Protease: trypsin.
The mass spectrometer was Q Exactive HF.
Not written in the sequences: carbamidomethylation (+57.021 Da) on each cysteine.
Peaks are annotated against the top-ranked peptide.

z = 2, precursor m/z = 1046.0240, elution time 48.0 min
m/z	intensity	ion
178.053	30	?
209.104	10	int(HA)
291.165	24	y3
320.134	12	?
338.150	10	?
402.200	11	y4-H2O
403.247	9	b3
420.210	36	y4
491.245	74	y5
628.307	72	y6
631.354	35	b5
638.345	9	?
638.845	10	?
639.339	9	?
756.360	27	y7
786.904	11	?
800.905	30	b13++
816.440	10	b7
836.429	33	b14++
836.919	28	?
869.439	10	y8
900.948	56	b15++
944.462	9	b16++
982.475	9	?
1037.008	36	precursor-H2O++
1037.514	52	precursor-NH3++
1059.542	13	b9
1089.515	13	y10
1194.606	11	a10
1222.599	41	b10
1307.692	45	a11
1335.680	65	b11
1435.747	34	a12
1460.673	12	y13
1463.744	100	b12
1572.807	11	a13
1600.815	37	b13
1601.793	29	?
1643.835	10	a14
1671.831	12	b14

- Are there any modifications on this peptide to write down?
  Negative.

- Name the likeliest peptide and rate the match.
  FVRVEGQWGYIQHAESGK, probability 99%